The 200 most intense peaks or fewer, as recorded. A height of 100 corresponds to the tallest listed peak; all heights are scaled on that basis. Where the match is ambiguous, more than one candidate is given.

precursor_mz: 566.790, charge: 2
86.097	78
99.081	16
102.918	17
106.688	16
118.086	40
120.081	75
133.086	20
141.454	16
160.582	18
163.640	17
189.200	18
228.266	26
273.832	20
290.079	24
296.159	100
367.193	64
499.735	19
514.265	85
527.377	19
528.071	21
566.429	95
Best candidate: (-17.03)-QIAAFIEC(+57.02)VV (prob. 0.90)
Molecular formula: C52H81N11O15S; Intensity explained: 58%; Bonds covered: 4 of 9; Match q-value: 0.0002; Protein: Thymidylate kinase (tmk, A0AAE7DTU6); Organism: Helicobacter pylori
Ion assignments:
118.086  y_1
296.159  b_3
367.193  b_4
514.265  b_5
290.079  internal-EC(+57.02)
86.097  imm(L/I)
120.081  imm(F)

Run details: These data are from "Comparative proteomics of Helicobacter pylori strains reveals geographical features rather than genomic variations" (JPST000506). Experimental condition: organism: Helicobacter pylori. Proteins were subjected to digestion with trypsin.